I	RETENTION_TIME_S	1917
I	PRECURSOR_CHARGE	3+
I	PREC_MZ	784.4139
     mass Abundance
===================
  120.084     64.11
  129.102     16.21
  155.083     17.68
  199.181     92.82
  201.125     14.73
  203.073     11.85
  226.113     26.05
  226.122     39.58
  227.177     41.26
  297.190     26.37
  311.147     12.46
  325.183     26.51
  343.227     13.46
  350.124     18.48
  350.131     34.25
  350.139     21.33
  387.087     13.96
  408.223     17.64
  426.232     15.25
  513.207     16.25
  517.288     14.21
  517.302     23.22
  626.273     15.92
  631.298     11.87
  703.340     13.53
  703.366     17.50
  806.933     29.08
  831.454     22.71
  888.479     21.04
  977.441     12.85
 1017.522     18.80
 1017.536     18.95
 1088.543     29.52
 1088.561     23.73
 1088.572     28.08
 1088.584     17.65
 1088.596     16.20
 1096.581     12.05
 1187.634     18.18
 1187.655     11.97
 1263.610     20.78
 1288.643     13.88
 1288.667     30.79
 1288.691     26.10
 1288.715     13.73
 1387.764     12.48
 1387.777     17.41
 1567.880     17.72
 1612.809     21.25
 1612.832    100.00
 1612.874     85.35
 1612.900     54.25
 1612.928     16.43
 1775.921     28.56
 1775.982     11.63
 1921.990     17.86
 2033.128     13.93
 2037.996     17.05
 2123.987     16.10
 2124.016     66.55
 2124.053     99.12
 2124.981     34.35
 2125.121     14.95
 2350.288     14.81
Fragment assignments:
- y1-18, 129.102
- a2, 199.181
- b2, 227.177
- int. PGAVT, 426.232
- y5, 517.302
- y7, 703.366
- y16^2, 806.933
- y8, 831.454
- y17^2, 888.479
- y9, 1017.536
- y10, 1088.572
- y11, 1187.634
- y12, 1288.691
- y13, 1387.764
- y16, 1612.874
- y17, 1775.921
- b18, 1921.990
- y19, 2037.996
Likeliest peptide: LISDFYPGAVTVAWKADSSPVK - 0.99
Cleavages seen: 13 of 21 | Measured neutral mass: 2350.220 Da | Order taken from the database: D4-F5, P7-A9, A16-D17, S19-K22

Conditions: Species sampled: Homo sapiens. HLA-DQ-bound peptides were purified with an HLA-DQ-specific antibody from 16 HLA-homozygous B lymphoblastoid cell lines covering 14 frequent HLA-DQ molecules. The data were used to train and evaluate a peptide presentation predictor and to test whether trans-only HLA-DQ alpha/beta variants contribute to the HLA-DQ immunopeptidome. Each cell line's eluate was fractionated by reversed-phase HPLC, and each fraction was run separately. Measurement was carried out with no protease digestion. The mass spectrometer was TripleTOF 5600.